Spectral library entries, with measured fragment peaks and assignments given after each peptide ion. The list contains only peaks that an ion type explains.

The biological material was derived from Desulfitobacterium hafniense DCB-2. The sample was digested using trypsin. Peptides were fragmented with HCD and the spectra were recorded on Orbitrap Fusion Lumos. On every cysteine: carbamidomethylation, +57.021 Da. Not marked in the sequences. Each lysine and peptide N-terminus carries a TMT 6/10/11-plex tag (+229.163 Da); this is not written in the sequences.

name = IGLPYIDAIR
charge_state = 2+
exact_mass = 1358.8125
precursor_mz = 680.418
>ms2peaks
136.076:3 <immonium Y> / 157.134:10 <internal AI-CO> / 158.093:12 <y1-NH3>
175.120:48 <y1> / 185.130:4 <internal AI> / 230.171:100 <intact tag>
233.130:16 <internal PY-CO> / 261.125:23 <internal PY> / 268.167:5 <internal GLP>
271.178:9 <y2-NH3> / 288.205:5 <y2> / 300.157:5 <internal IDA>
315.261:20 <a1> / 342.215:6 <y3-NH3> / 343.256:20 <b1>
359.242:75 <y3> / 372.284:4 <a2> / 374.209:8 <internal LPY>
400.278:40 <b2> / 457.243:3 <y4-NH3> / 485.368:26 <a3>
489.237:23 <internal PYID> / 513.363:61 <b3> / 560.275:8 <internal PYIDA>
673.362:4 <internal PYIDAI> / 745.484:10 <a5> / 773.480:32 <b5>
830.444:5 <y7-NH3> / 847.472:39 <y7> / 886.563:5 <b6>
1001.592:31 <b7> / 1017.578:45 <y9> / 1072.628:9 <b8>
Confidence: 99%